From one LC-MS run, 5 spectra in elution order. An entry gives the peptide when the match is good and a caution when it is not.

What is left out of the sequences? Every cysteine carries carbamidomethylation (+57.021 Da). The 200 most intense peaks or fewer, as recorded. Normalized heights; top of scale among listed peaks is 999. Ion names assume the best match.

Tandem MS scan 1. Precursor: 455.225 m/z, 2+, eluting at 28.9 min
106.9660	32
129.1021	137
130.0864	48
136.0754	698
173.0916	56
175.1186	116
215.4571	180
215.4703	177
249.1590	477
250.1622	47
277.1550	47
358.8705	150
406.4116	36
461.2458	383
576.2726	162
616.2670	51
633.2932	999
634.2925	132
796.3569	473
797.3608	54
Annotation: 136.0754 = Imm-Y | 175.1186 = y_1+ | 249.1590 = a_2+ | 250.1622 = a_2+ 13C | 277.1550 = b_2+ | 461.2458 = y_4+ | 576.2726 = y_5+ | 616.2670 = b_6-H2O+ | 633.2932 = y_6+ | 634.2925 = y_6+ 13C | 796.3569 = y_7+ | 797.3608 = y_7+ 13C
Possible peptides:
1) IYGN(+0.98)GQTR, very strong
Modifications: deamidation on N4
Share of listed intensity explained: 82%

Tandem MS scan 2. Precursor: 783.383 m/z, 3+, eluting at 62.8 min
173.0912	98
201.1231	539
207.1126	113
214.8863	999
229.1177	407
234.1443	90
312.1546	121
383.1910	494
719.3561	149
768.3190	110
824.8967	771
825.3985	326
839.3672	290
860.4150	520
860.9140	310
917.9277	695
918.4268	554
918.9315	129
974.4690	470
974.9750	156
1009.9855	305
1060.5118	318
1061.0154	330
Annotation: none made
Possible peptides: none found

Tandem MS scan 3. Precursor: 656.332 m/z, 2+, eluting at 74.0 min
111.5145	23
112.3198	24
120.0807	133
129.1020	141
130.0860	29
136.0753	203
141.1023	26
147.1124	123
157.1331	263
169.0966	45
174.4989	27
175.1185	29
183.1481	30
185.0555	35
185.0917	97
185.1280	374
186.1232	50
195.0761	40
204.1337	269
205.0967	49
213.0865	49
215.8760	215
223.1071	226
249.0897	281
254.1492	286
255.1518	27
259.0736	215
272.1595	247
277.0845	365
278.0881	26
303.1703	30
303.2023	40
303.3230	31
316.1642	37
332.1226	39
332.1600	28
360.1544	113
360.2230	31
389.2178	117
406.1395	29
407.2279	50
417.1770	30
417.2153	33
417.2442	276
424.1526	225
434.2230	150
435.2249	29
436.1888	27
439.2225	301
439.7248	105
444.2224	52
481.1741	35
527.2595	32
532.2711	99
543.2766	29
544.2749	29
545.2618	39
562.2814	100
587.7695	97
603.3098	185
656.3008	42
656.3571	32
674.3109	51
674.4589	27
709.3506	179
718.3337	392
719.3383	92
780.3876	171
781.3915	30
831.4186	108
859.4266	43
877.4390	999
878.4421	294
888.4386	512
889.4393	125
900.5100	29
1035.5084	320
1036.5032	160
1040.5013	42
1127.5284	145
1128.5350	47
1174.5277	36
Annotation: none made
Possible peptides: none found

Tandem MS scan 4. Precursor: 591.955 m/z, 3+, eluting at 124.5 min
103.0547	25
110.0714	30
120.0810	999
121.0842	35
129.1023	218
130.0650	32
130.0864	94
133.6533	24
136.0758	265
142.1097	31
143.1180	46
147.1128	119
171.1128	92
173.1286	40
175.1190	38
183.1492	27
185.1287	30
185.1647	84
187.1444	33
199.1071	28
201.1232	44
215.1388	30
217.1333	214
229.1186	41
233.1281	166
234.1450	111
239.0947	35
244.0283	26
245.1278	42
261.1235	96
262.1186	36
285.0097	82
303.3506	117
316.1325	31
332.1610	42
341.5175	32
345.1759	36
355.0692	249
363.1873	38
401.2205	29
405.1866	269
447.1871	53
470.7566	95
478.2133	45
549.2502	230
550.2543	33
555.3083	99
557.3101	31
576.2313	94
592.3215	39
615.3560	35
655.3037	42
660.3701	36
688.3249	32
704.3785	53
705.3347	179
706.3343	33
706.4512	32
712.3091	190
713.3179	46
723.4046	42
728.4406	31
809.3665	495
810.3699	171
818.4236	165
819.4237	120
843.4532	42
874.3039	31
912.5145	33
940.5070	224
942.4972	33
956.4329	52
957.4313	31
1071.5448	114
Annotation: 120.0810 = Imm-F | 121.0842 = Imm-F 13C | 129.1023 = y_1-H2O+ | 130.0864 = y_1-NH3+ | 136.0758 = Imm-Y | 147.1128 = y_1+ | 217.1333 = internal FP-CO | 233.1281 = internal PY-CO | 234.1450 = y_2+ | 245.1278 = internal FP | 261.1235 = internal PY | 262.1186 = b_2+ | 316.1325 = internal PSM | 332.1610 = internal SML | 345.1759 = y_3-H2O+ | 363.1873 = y_3+ | 405.1866 = y_7++ | 447.1871 = internal PYAD | 478.2133 = y_4+ | 549.2502 = y_5+ | 550.2543 = y_5+ 13C | 576.2313 = internal PYADT(+27.99) | 705.3347 = b_6+ | 706.3343 = b_6+ 13C | 712.3091 = y_6+ | 713.3179 = y_6+ 13C | 809.3665 = y_7+ | 810.3699 = y_7+ 13C | 818.4236 = b_7+ | 819.4237 = b_7+ 13C | 956.4329 = y_8+ | 957.4313 = y_8+ 13C
Possible peptides:
1) NFKPSMLFPYADT(+27.99)SK, strong
2) NFKPSMLFPYADTS(+27.99)K, very weak
Modifications: formylation on T13
Share of listed intensity explained: 67%

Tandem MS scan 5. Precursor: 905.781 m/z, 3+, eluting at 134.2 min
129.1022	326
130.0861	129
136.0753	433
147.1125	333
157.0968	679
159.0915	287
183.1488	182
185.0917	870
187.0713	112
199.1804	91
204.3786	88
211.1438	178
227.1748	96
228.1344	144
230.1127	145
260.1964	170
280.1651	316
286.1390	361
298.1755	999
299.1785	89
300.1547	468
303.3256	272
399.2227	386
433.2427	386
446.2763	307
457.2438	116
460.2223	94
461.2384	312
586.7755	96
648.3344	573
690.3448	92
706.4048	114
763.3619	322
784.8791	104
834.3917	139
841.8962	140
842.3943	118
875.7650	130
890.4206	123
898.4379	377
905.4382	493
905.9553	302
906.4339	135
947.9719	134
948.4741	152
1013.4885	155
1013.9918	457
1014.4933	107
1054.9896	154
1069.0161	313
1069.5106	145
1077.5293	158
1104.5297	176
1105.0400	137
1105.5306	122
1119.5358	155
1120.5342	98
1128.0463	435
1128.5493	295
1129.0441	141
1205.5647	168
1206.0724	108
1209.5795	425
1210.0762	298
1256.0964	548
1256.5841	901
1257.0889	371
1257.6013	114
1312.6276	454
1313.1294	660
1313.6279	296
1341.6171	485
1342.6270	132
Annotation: 129.1022 = y_1-H2O+ | 130.0861 = y_1-NH3+ | 136.0753 = Imm-Y | 147.1125 = y_1+ | 157.0968 = a_2+ | 183.1488 = internal PL-CO | 185.0917 = b_2+ | 211.1438 = internal PL | 228.1344 = internal LN | 230.1127 = internal TQ | 260.1964 = y_2+ | 280.1651 = b_3-H2O+ | 298.1755 = b_3+ | 299.1785 = b_3+ 13C | 433.2427 = a_4+ | 460.2223 = internal TQMV | 461.2384 = b_4+ | 648.3344 = y_6-H2O+ | 690.3448 = b_6+ | 784.8791 = y_15++ | 841.8962 = y_16++ | 842.3943 = y_16++ 13C | 898.4379 = y_17++ | 947.9719 = y_18++ | 948.4741 = y_18++ 13C | 1013.4885 = y_19++ | 1069.0161 = y_20-NH3++ | 1069.5106 = y_20-NH3++ 13C | 1077.5293 = y_20++ | 1119.5358 = y_21-NH3++ | 1128.0463 = y_21++ | 1128.5493 = y_21++ 13C | 1129.0441 = y_21++ 13C2 | 1209.5795 = y_22++ | 1210.0762 = y_22++ 13C
Possible peptides:
1) SPLYTQMVLNN(+0.98)VGQYAATPGSDFLK, weak
2) SPLYTQMVLN(+0.98)NVGQYAATPGSDFLK, very weak
3) SPLYTQMVLNNVGQ(+0.98)YAATPGSDFLK, very weak

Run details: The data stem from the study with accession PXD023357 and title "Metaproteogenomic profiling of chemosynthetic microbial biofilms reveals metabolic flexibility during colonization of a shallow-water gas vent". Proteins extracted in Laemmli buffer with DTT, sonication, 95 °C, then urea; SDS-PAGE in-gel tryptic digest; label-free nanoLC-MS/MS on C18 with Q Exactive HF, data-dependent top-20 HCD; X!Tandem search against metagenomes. Sample conditions: organism: microbial mat metagenome (Epsilon- and Gammaproteobacteria); material: filamentous microbial biofilm; setting: shallow-water marine gas vent, about 3 m depth; extract: total protein, Laemmli buffer and urea, in-gel trypsin digest; method: label-free nanoLC-MS/MS, C18, Q Exactive HF, data-dependent acquisition. Proteolytic enzyme: trypsin.